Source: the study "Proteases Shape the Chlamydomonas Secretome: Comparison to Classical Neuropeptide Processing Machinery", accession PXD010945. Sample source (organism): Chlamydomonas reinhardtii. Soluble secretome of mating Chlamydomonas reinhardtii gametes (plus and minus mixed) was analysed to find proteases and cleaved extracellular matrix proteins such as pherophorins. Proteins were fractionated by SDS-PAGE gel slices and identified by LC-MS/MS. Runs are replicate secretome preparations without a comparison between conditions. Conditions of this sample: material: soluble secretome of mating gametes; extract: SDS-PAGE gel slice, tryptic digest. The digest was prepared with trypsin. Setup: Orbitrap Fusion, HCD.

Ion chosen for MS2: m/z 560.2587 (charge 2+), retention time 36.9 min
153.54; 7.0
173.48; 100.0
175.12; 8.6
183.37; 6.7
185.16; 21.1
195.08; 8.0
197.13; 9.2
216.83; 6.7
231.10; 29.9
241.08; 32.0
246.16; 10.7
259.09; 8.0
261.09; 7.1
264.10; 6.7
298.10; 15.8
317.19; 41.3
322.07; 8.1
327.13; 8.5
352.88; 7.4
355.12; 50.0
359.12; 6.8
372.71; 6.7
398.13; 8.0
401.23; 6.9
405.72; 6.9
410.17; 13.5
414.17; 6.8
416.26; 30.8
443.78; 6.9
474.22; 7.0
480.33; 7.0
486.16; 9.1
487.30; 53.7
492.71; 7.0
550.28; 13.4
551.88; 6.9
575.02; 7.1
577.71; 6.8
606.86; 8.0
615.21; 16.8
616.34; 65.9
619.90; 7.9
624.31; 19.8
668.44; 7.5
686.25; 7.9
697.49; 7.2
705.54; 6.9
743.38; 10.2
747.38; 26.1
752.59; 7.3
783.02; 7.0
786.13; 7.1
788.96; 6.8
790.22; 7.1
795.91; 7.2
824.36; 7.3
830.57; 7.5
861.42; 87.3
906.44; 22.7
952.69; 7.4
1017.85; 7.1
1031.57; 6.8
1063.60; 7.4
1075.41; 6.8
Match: EEGGMEAVAAR
Match probability: 99%
Competing matches: n/a
Mods: none
Formula: C44H74N14O18S
Share of listed intensity explained: 51%
Backbone bonds with an ion: 8 of 10
Stretches of unproven order: none
Annotation:
153.54; 7.0 "unassigned"
173.48; 100.0 "unassigned"
175.12; 8.6 "y1"
183.37; 6.7 "unassigned"
185.16; 21.1 "unassigned"
195.08; 8.0 "unassigned"
197.13; 9.2 "unassigned"
216.83; 6.7 "unassigned"
231.10; 29.9 "a2"
241.08; 32.0 "b2-18"
246.16; 10.7 "y2"
259.09; 8.0 "b2"
261.09; 7.1 "internal ME"
264.10; 6.7 "unassigned"
298.10; 15.8 "b3-18"
317.19; 41.3 "y3"
322.07; 8.1 "unassigned"
327.13; 8.5 "unassigned"
352.88; 7.4 "unassigned"
355.12; 50.0 "b4-18"
359.12; 6.8 "unassigned"
372.71; 6.7 "unassigned"
398.13; 8.0 "unassigned"
401.23; 6.9 "unassigned"
405.72; 6.9 "unassigned"
410.17; 13.5 "unassigned"
414.17; 6.8 "unassigned"
416.26; 30.8 "y4"
443.78; 6.9 "unassigned"
474.22; 7.0 "unassigned"
480.33; 7.0 "unassigned"
486.16; 9.1 "b5-18"
487.30; 53.7 "y5"
492.71; 7.0 "unassigned"
550.28; 13.4 "unassigned"
551.88; 6.9 "unassigned"
575.02; 7.1 "unassigned"
577.71; 6.8 "unassigned"
606.86; 8.0 "unassigned"
615.21; 16.8 "b6-18"
616.34; 65.9 "y6"
619.90; 7.9 "unassigned"
624.31; 19.8 "unassigned"
668.44; 7.5 "unassigned"
686.25; 7.9 "b7-18"
697.49; 7.2 "unassigned"
705.54; 6.9 "unassigned"
743.38; 10.2 "unassigned"
747.38; 26.1 "y7"
752.59; 7.3 "unassigned"
783.02; 7.0 "unassigned"
786.13; 7.1 "unassigned"
788.96; 6.8 "unassigned"
790.22; 7.1 "unassigned"
795.91; 7.2 "unassigned"
824.36; 7.3 "unassigned"
830.57; 7.5 "unassigned"
861.42; 87.3 "y9"
906.44; 22.7 "unassigned"
952.69; 7.4 "unassigned"
1017.85; 7.1 "unassigned"
1031.57; 6.8 "unassigned"
1063.60; 7.4 "unassigned"
1075.41; 6.8 "unassigned"